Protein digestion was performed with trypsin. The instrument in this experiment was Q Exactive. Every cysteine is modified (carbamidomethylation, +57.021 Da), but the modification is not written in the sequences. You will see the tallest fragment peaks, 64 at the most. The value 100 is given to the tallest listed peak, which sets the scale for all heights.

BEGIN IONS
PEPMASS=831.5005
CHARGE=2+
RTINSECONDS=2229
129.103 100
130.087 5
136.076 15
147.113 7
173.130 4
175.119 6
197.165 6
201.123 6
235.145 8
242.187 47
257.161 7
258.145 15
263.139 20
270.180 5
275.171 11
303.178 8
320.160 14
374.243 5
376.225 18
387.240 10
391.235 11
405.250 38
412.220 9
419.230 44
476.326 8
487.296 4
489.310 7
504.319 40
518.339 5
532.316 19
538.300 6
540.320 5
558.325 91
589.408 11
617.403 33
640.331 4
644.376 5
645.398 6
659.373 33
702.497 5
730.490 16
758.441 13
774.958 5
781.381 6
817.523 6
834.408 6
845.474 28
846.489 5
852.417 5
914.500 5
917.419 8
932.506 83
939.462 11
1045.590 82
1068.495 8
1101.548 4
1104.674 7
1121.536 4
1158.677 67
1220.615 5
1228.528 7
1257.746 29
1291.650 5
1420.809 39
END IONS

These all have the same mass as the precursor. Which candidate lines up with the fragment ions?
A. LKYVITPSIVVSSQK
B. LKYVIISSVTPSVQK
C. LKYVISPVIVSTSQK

LKYVIISSVTPSVQK, choice B. Matched b and y fragment ions: 12 for A, 20 for B and 12 for C.

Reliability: 99%
Marked peaks: 129.10 [y1-H2O], 130.09 [y1-NH3], 136.08 [imm. Y], 147.11 [y1], 173.13 [int(IS-CO)], 201.12 [int(IS)], 235.15 [int(YV-CO)], 242.19 [b2], 257.16 [y2-H2O], 258.15 [y2-NH3], 263.14 [int(YV)], 275.17 [y2], 374.24 [y3], 376.23 [int(YVI)], 387.24 [b3-H2O], 391.24 [int(KYV)], 405.25 [b3], 412.22 [int(PSVQ)], 476.33 [a4], 487.30 [b4-NH3], 489.31 [int(YVII)], 504.32 [b4], 540.32 [y5-H2O], 558.33 [y5], 589.41 [a5], 617.40 [b5], 659.37 [y6], 702.50 [a6], 730.49 [b6], 758.44 [y7], 774.96 [y14++], 817.52 [b7], 845.47 [y8], 914.50 [y9-H2O], 932.51 [y9], 1045.59 [y10], 1104.67 [b10], 1158.68 [y11], 1257.75 [y12], 1420.81 [y13]